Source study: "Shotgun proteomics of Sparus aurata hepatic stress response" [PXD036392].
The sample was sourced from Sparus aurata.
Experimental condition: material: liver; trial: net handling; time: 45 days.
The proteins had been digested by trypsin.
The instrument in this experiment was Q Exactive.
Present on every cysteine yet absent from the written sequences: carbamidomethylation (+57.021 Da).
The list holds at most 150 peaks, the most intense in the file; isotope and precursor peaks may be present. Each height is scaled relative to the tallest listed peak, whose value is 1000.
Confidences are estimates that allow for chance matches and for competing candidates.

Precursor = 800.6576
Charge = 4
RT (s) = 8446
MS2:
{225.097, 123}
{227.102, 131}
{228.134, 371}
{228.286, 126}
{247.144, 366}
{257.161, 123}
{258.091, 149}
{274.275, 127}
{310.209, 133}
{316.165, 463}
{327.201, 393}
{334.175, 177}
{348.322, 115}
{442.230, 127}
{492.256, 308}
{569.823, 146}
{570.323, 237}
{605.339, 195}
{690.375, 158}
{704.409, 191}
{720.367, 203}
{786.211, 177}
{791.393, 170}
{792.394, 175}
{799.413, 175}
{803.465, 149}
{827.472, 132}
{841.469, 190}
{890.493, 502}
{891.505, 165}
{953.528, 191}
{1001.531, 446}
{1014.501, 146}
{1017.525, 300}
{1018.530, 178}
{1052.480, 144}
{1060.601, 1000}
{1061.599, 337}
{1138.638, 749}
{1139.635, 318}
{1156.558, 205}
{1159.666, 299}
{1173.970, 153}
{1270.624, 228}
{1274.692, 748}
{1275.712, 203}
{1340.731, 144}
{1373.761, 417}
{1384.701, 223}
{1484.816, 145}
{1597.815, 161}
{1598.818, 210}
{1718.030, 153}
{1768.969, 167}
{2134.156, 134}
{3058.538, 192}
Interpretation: VFSLPEVSHAVTTSFPCTTPLSHVLGPYR
Match probability: 0.90
Modified residues: only the fixed ones | Chemical formula: C146H223N37O42S | Theoretical neutral mass: 3198.6172 Da | Explained intensity: 26% | Bonds covered: 9 of 28 | Protein match: Testis expressed 264, ER-phagy receptor a (TEX264, A0A671UEX4) | Position in protein: 122-150 | Species: Sparus aurata | Order taken from the database: V1-F2, L4-F15, P16-C17, P20-S22, G26-R29
Peak identities: [(492.256, "y4"), (605.339, "y5"), (704.409, "y6"), (841.469, "y7"), (1138.638, "y10"), (569.823, "y10++"), (1340.731, "y12"), (1597.815, "y14"), (247.144, "b2"), (334.175, "b3"), (316.165, "b3-H2O"), (1139.635, "y10 M+1"), (1598.818, "y14 M+1")]